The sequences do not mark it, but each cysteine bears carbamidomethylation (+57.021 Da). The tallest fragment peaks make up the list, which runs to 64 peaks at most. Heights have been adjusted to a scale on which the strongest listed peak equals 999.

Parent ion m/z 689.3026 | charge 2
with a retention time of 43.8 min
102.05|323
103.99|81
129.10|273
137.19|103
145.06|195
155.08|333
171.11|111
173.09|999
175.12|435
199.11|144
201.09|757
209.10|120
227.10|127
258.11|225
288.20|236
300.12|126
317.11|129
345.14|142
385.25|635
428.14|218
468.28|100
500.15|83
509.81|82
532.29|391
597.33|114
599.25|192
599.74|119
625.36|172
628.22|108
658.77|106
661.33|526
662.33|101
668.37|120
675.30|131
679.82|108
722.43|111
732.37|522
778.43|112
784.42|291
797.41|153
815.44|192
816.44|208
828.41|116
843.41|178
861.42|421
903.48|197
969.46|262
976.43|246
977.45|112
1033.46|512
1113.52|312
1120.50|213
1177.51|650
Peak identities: y1 = 175.12; y2 = 288.20; y3 = 385.25; y4 = 532.29; y5 = 661.33; y6 = 732.37; y7 = 861.42; y8 = 976.43; y9 = 1033.46; y10 = 1120.50; y11 = 1177.51; b2 = 201.09; b3 = 258.11; b4 = 345.14; y5-CH4SO = 597.33; y6-CH4SO = 668.37; y7-H2O = 843.41; y9-CH4SO = 969.46; y11-CH4SO = 1113.52; b7-H2O = 628.22; a2 = 173.09; int. GS = 145.06; int. GSGD = 317.11; immonium E = 102.05
Candidates, best first: {"AEGSGDEAEM[Oxidation]PIR": "firm, 99%"}
Mods: oxidation on M10; Molecular formula: C54H88N16O24S; Monoisotopic mass: 1376.5878 Da; Share of listed intensity explained: 67%; Precursor neutral mass: 1376.591 Da

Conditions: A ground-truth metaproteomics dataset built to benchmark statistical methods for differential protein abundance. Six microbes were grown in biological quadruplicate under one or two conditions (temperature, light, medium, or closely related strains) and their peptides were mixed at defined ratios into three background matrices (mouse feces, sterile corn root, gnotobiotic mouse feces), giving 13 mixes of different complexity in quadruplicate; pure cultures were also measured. Peptides were generated by digestion with trypsin. How were the spectra acquired? On Orbitrap Exploris 480, using HCD.